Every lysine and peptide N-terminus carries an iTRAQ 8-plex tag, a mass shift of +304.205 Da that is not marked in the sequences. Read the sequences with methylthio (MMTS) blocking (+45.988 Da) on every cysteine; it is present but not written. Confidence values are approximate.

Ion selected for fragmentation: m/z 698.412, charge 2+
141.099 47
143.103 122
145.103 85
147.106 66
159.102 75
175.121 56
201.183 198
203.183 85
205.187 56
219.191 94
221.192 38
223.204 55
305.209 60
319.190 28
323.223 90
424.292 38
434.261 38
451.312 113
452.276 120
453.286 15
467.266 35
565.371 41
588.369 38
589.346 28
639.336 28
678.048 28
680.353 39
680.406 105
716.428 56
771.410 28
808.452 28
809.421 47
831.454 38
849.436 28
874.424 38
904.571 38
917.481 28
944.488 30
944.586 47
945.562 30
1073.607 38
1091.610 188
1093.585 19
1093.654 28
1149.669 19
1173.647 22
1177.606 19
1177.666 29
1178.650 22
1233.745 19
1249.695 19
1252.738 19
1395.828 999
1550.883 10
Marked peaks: [(451.312, "y1 +K"), (588.369, "y2 +H"), (716.428, "y4 +AG"), (831.454, "y5 +D"), (452.276, "b1 +F"), (808.452, "b5"), (305.209, "intact tag")]
Peptide candidates:
#1 FLDAGHK (confidence 0.90)
PTMs: only the fixed ones
Chemical formula: C50[13C]14H102N16[15N]2O16
Matched intensity: 12%
From protein: Protein disulfide-isomerase A3 (PDIA3, P30101)
Location: 290-296
Neutral mass: 1394.809 Da

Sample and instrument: Source species: Homo sapiens. Experimental condition: strain: Calu-3; material: cells. The protein sample was treated with trypsin for digestion. The spectra were recorded on TripleTOF 5600.